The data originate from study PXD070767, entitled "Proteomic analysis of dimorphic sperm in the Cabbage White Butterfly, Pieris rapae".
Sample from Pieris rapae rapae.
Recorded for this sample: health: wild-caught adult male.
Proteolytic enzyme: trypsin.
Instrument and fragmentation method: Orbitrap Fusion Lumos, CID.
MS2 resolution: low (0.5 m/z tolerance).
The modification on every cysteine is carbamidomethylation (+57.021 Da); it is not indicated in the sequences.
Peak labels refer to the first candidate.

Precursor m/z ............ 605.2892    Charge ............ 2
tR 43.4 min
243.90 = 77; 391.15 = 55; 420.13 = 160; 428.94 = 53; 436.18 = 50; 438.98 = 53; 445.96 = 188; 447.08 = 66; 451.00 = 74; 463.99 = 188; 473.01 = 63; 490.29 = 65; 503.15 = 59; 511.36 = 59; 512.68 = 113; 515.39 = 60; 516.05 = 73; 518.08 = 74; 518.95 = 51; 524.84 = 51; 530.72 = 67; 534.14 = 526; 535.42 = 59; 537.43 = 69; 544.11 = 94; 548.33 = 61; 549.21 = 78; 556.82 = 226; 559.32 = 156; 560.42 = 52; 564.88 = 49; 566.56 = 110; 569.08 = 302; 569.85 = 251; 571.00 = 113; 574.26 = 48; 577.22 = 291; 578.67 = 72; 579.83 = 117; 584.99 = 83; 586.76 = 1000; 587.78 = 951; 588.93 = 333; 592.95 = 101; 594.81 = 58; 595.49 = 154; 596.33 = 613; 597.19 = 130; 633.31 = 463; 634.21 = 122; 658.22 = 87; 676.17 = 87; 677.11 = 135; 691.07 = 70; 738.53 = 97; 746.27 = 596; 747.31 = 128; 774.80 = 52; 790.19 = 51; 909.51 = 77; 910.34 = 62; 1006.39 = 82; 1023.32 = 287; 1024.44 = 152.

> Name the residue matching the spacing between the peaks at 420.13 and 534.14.
They sit 114.01 apart, and that matches asparagine (N) (residue mass 114.04).

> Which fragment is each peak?
y4 420.13, y5 534.14, y6 633.31, y7 746.27, y8 909.51, y10 1023.32, b3 243.90, b5 463.99, b6 577.22, b7 676.17, b8 790.19, b10 1006.39, y5-18 516.05, b5-18 445.96, b7-18 658.22, a5 436.18, a6 549.21, prec-18^2+ 596.33, b5-18 iso1 447.08, y6 iso1 634.21, y7 iso1 747.31, y10 iso1 1024.44

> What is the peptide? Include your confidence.
GEGGYLVNSEGK, probability 0.99

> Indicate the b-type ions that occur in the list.
b3, b5, b6, b7, b8 and b10.

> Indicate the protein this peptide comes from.
Succinate dehydrogenase [ubiquinone] flavoprotein subunit, mitochondrial (PIBRA_LOCUS14435, A0A9P0TV30, Pieris brassicae), residues 297 to 308 (other genes whose proteins hold it: 2).